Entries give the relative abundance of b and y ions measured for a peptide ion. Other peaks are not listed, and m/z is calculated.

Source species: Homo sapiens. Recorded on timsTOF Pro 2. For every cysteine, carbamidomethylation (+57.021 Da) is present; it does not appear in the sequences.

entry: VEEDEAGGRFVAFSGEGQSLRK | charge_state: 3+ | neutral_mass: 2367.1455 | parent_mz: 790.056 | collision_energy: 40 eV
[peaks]
(481.257,999) <y9^2>
(595.278,789) <b11^2>
(602.230,442) <b5>
(688.410,641) <y6>
(874.474,547) <y8>
(961.506,284) <y9>
(1006.003,778) <y19^2>
(1070.525,747) <y20^2>
(1090.480,579) <b10>
(1108.575,620) <y10>
(1135.046,852) <y21^2>
(1179.612,347) <y11>
(1189.548,242) <b11>

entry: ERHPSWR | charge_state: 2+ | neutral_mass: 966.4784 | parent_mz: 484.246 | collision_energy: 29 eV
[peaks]
(286.151,900) <b2>
(361.198,801) <y2>
(423.210,241) <b3>
(448.230,801) <y3>
(520.263,911) <b4>
(545.283,779) <y4>
(607.295,538) <b5>
(682.342,999) <y5>
(793.374,659) <b6>

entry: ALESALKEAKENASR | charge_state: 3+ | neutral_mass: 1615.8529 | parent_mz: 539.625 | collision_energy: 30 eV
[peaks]
(333.188,330) <y3>
(447.231,327) <y4>
(516.775,361) <y9^2>
(576.274,303) <y5>
(608.836,999) <y11^2>
(652.352,311) <y12^2>
(704.369,288) <y6>
(713.419,233) <b7>
(716.873,494) <y13^2>
(775.406,284) <y7>
(904.448,334) <y8>

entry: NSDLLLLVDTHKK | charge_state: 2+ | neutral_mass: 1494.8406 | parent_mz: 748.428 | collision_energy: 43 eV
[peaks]
(202.082,628) <b2>
(275.208,515) <y2>
(317.109,597) <b3>
(412.267,383) <y3>
(430.193,986) <b4>
(513.314,999) <y4>
(543.277,622) <b5>
(628.341,320) <y5>
(656.361,597) <b6>
(727.410,346) <y6>
(769.445,377) <b7>
(840.494,232) <y7>
(868.514,440) <b8>
(953.578,126) <y8>
(1066.662,371) <y9>
(1084.589,270) <b10>
(1179.746,427) <y10>
(1221.647,327) <b11>
(1294.773,283) <y11>
(1381.805,264) <y12>

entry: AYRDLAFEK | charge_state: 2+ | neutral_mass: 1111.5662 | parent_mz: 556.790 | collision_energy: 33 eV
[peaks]
(391.209,510) <b3>
(423.224,63) <y3>
(494.261,384) <y4>
(506.236,789) <b4>
(619.320,818) <b5>
(690.357,761) <b6>
(722.372,643) <y6>
(837.425,999) <b7>
(966.468,398) <b8>
(1041.536,182) <y8>

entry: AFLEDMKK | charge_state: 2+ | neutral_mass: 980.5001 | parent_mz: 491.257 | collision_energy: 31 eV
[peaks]
(275.208,565) <y2>
(332.197,271) <b3>
(406.248,303) <y3>
(521.275,285) <y4>
(650.318,999) <y5>
(763.402,556) <y6>
(910.470,298) <y7>

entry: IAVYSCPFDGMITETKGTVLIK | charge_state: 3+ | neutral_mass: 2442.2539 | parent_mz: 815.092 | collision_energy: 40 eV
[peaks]
(260.197,345) <y2>
(284.197,410) <b3>
(373.281,100) <y3>
(447.260,44) <b4>
(601.871,445) <y11^2>
(630.419,218) <y6>
(694.323,122) <b6>
(695.902,467) <y13^2>
(758.513,288) <y7>
(826.950,441) <y15^2>
(859.561,214) <y8>
(875.476,615) <y16^2>
(907.429,550) <b16^2>
(955.492,611) <y17^2>
(988.604,214) <y9>
(999.008,323) <y18^2>
(1080.539,428) <y19^2>
(1089.651,205) <y10>
(1110.492,266) <b10>
(1130.074,999) <y20^2>
(1165.592,201) <y21^2>
(1202.735,140) <y11>
(1241.533,244) <b11>
(1390.797,275) <y13>
(1505.824,170) <y14>

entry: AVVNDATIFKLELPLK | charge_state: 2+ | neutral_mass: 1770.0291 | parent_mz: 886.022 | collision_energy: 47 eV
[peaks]
(171.113,98) <b2>
(260.197,739) <y2>
(357.250,999) <y3>
(384.224,706) <b4>
(470.334,662) <y4>
(499.251,760) <b5>
(599.376,608) <y5>
(712.460,608) <y6>
(784.420,847) <b8>
(840.555,586) <y7>
(931.488,250) <b9>
(987.624,923) <y8>
(1100.708,109) <y9>
(1172.667,119) <b11>
(1201.755,348) <y10>
(1272.793,413) <y11>
(1301.710,630) <b12>
(1387.820,98) <y12>
(1501.862,543) <y13>
(1600.931,413) <y14>
(1624.931,576) <b15>

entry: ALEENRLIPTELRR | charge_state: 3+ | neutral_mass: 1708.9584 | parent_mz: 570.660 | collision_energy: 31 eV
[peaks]
(357.182,671) <b6^2>
(386.227,999) <y6^2>
(442.769,900) <y7^2>
(499.311,633) <y8^2>
(573.347,526) <y4>
(633.838,648) <b11^2>
(674.394,359) <y5>
(698.905,541) <y11^2>
(763.426,534) <y12^2>
(768.431,564) <b13^2>
(771.447,541) <y6>
(826.442,435) <b7>
(939.526,694) <b8>

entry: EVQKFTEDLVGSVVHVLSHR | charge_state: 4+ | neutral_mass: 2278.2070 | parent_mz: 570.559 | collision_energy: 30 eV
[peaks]
(512.294,264) <y4>
(517.299,564) <y9^2>
(545.809,999) <y10^2>
(595.309,238) <b10^2>
(595.344,316) <y11^2>
(611.362,409) <y5>
(632.340,399) <b5>
(651.886,399) <y12^2>
(709.399,533) <y13^2>
(733.388,409) <b6>
(748.421,223) <y6>
(847.490,264) <y7>
(862.430,456) <b7>
(897.979,611) <y16^2>
(946.558,212) <y8>
(977.457,264) <b8>
(1033.590,264) <y9>
(1090.542,217) <b9>
(1090.612,295) <y10>
(1189.680,300) <y11>

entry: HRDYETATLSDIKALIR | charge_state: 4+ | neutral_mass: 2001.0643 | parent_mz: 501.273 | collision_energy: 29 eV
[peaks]
(205.101,178) <b3^2>
(286.632,222) <b4^2>
(300.713,183) <y5^2>
(351.154,174) <b5^2>
(357.255,361) <y6^2>
(401.287,352) <y3>
(401.678,325) <b6^2>
(409.194,160) <b3>
(414.769,210) <y7^2>
(437.196,251) <b7^2>
(458.285,206) <y8^2>
(472.324,999) <y4>
(487.720,535) <b8^2>
(514.827,220) <y9^2>
(544.262,325) <b9^2>
(565.351,485) <y10^2>
(572.258,213) <b4>
(587.778,256) <b10^2>
(600.419,450) <y5>
(600.869,190) <y11^2>
(645.292,215) <b11^2>
(651.393,121) <y12^2>
(701.300,171) <b5>
(713.503,203) <y6>
(802.348,149) <b6>
(828.530,261) <y7>
(873.385,242) <b7>
(915.562,368) <y8>
(974.433,222) <b8>
(1028.646,187) <y9>
(1087.517,23) <b9>
(1129.694,46) <y10>
(1174.549,112) <b10>
(1200.731,158) <y11>
(1289.576,370) <b11>

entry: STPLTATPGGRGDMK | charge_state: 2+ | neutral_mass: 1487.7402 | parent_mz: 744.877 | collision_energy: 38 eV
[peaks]
(500.271,430) <b5>
(571.309,693) <b6>
(672.356,372) <b7>
(720.346,430) <y7>
(817.398,539) <y8>
(883.452,182) <b10>
(918.446,999) <y9>
(989.483,467) <y10>
(1090.531,955) <y11>
(1203.615,372) <y12>
(1211.601,350) <b13>
(1300.668,408) <y13>

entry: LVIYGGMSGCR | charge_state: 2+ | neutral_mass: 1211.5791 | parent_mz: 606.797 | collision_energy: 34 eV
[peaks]
(392.171,528) <y3>
(546.329,701) <b5>
(610.244,999) <y5>
(667.265,86) <y6>
(724.286,951) <y7>
(887.350,970) <y8>
(1000.434,768) <y9>
(1099.502,432) <y10>